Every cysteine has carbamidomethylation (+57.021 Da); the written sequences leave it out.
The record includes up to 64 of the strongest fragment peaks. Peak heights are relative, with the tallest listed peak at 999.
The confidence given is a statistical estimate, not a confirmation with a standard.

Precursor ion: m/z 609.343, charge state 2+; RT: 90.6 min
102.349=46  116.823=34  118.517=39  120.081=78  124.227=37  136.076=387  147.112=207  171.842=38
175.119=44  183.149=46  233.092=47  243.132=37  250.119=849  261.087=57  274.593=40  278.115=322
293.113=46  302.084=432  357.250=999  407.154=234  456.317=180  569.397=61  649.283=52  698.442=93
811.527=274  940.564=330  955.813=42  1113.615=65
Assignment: NYELELVPIK
Assignment confidence: 0.99
Modified residues: none | Theoretical neutral mass: 1216.6703 Da | Cleavages seen: 7 of 9 | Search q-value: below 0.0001 | Species: Liquorilactobacillus hordei | Observed mass: 1216.671 Da
Labelled peaks: Imm-Y = 136.08 | y1 = 147.11 | internal-EL = 243.13 | a2 = 250.12 | b2-NH3 = 261.09 | b2 = 278.12 | internal-YE = 293.11 | y3 = 357.25 | b3 = 407.15 | y4 = 456.32 | y5 = 569.40 | b5 = 649.28 | y6 = 698.44 | y7 = 811.53 | y8 = 940.56

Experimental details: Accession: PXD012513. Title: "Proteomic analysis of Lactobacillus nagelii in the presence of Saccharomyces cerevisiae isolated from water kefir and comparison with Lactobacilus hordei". Label-free proteomics of water kefir lactic acid bacteria (Lactobacillus nagelii and Lactobacillus hordei) grown alone or in co-culture with Saccharomyces cerevisiae, to predict metabolic exchange between bacteria and yeast. Cultures were grown in water kefir medium for 10 h in triplicate; this dataset holds a single-culture L. hordei run. Sample conditions: organism: Liquorilactobacillus hordei; strain: TMW 1.1822; material: whole culture cells; treatment: none (single culture); time: 10 hour; medium: water kefir medium. Enzyme used for proteolysis: trypsin. Run on Q Exactive HF, fragmented with HCD.